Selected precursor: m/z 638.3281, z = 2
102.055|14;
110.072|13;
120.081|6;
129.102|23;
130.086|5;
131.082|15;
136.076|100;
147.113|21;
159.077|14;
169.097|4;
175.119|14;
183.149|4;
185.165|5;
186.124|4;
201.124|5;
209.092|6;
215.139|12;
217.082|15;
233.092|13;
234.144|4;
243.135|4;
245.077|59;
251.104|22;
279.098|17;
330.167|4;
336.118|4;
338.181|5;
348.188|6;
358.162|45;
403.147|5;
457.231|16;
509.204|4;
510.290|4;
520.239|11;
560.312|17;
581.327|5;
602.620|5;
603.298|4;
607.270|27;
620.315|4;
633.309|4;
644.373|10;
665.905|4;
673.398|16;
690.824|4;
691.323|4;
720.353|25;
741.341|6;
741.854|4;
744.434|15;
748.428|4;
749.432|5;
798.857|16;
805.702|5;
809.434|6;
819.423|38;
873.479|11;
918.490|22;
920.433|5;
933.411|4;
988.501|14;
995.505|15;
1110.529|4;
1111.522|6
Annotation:
* 147.113 = y1 +K
* 234.144 = y2 +S
* 348.188 = y3 +N
* 520.239 = y5 +GD
* 607.270 = y6 +S
* 720.353 = y7 +L
* 819.423 = y8 +V
* 918.490 = y9 +V
* 245.077 = b2 +DE
* 358.162 = b3 +I
* 457.231 = b4 +V
* 129.102 = y1-H2O
* 130.086 = y1-NH3
* 1111.522 = b11-H2O
* 217.082 = a2
* 330.167 = a3
* 102.055 = immonium E
Putative IDs: {"DEIVVLSGDNSK": "confident"}
Modifications: none | Molecular formula: C53H90N14O22 | Calculated mass: 1274.6354 Da | Precursor error: +4.9 ppm | Bond coverage: 9 of 11 | Species: Homo sapiens

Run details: The biological source of the sample is Homo sapiens. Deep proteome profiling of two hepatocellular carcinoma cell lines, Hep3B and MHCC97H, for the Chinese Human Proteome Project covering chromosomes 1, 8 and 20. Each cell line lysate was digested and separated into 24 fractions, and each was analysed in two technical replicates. Experimental condition: run type: fraction series; strain: Hep3B; material: cells; health: hepatocellular carcinoma; method: Q Exactive, data-dependent LC-MS/MS; fraction: fraction 18. Fragmentation | HCD.